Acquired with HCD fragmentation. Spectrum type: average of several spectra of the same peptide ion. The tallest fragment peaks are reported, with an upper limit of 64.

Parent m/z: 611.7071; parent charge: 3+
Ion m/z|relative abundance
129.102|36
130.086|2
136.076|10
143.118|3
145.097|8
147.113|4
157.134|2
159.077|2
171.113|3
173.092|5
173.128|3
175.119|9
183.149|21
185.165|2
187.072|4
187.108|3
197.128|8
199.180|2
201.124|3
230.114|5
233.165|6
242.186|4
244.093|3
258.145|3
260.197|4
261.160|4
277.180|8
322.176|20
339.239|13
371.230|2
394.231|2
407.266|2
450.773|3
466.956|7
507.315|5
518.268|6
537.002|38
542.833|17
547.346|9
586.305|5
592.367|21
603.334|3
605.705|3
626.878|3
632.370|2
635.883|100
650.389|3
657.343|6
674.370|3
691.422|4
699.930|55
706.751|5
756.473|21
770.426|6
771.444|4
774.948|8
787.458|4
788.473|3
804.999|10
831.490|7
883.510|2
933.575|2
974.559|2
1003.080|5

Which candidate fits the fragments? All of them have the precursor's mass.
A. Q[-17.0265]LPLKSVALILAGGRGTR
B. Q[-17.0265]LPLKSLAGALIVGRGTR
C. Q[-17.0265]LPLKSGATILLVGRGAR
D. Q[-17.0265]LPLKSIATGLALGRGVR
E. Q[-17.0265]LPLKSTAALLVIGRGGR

A, which is Q[-17.0265]LPLKSVALILAGGRGTR.

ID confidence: 0.99
Peak identities:
| m/z | ion |
|---|---|
| 143.118 | VA-CO internal |
| 159.077 | GT internal |
| 171.113 | VA internal |
| 175.119 | y1 |
| 187.108 | SV internal |
| 197.128 | a2 |
| 242.186 | LK internal |
| 258.145 | SVA internal |
| 322.176 | b3 |
| 339.239 | PLK internal |
| 371.230 | SVAL internal |
| 394.231 | y8++ |
| 450.773 | y9++ |
| 507.315 | y10++ |
| 537.002 | y16+++ |
| 542.833 | y11++ |
| 586.305 | y6-NH3 |
| 592.367 | y12++ |
| 603.334 | y6 |
| 605.705 | prec-H2O+++ |
| 626.878 | y13-H2O++ |
| 635.883 | y13++ |
| 650.389 | b6 |
| 657.343 | y7-NH3 |
| 674.370 | y7 |
| 691.422 | y14-NH3++ |
| 699.930 | y14++ |
| 756.473 | y15++ |
| 770.426 | y8-NH3 |
| 787.458 | y8 |
| 788.473 | y8 isotope |
| 804.999 | y16++ |
| 883.510 | y9-NH3 |
| 933.575 | b9 |